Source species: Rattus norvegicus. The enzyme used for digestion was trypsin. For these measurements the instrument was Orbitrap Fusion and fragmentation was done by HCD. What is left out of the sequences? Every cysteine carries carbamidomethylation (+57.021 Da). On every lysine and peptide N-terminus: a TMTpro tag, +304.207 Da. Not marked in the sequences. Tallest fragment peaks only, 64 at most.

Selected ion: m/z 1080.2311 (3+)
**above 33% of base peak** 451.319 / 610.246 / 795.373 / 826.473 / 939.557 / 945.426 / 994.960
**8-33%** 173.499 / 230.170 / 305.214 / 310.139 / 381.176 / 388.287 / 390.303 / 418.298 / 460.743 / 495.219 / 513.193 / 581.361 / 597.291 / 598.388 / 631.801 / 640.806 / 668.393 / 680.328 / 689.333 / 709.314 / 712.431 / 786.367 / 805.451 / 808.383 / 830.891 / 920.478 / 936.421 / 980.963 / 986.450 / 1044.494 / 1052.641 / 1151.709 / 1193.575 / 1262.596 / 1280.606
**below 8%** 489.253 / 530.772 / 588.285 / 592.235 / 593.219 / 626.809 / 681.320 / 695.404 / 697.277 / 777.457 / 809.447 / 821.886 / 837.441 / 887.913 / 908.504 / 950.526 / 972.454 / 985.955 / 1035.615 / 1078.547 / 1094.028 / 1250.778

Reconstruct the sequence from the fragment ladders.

Taking the precursor at m/z 1080.2311 with its charge of 3+, we get a neutral mass of 3237.671 Da.

y ladder from the C-terminus, baseline water + proton = 19.018:
y1 451.319: +432.301 = K(+304.21)
y2 598.388: +147.069 = F
y3 712.431: +114.043 = N
y4 826.473: +114.042 = N
y5 939.557: +113.084 = L/I
y6 1052.641: +113.084 = L/I
y7 1151.709: +99.068 = V
y8 1250.778: +99.069 = V
Gap between the last y ion and the whole peptide (MH+): 1987.90 = residues not identified by this step

b ladder, starting at 1.007 for a proton, read from the N-terminus:
b1 418.298: +417.291 = L/I with the terminal +304.21
b2 581.361: +163.063 = Y
b3 668.393: +87.032 = S
b4 805.451: +137.058 = H
b5 920.478: +115.027 = D
b7 1078.547: +158.069 = a gap that could be A + S, or G + T
b8 1193.575: +115.028 = D
b9 1280.606: +87.031 = S

Joining the ladders at b 1280.606 and y 1250.778: 708.30 = residues not identified by this step

These singly charged ions give only part of the sequence: LYSHD[158.069]DS[708.30]VVLLNNFK. L is written for L/I.

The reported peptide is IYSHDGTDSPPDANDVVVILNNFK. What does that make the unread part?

158.069 = GT (calculated 158.069)
708.30 = PPDANDV (calculated 708.308)
The whole peptide comes to 3237.680 Da, against 3237.671 measured.

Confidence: almost certain, 99%
Annotated peaks:
ion	m/z
y1+ +K	451.319
y2+ +F	598.388
y3+ +N	712.431
y4+ +N	826.473
y5+ +L	939.557
y6+ +I	1052.641
y7+ +V	1151.709
y8+ +V	1250.778
b1+ +I	418.298
b2+ +Y	581.361
b3+ +S	668.393
b4+ +H	805.451
b5+ +D	920.478
b5++	460.743
b6++ +G	489.253
b7+ +T	1078.547
b8+ +D	1193.575
b8++	597.291
b9+ +S	1280.606
b9++	640.806
b10++ +P	689.333
b12++ +PD	795.373
b13++ +A	830.891
b14++ +N	887.913
b15++ +D	945.426
b16++ +V	994.960
b17++ +V	1044.494
b18++ +V	1094.028
y3-NH3+	695.404
y4-NH3+	809.447
y6-NH3+	1035.615
b7-H2O++	530.772
b8-H2O++	588.285
b9-H2O+	1262.596
b9-H2O++	631.801
b10-H2O++	680.328
b12-H2O++	786.367
b13-H2O++	821.886
b15-H2O++	936.421
b16-H2O++	985.955
b16-NH3++	986.450
a1+	390.303
a4+	777.457
int(PPD)	310.139
int(PPDA)	381.176
int(PPDAN)	495.219
int(PDAND)	513.193
int(PPDAND)	610.246
cleaved tag	305.214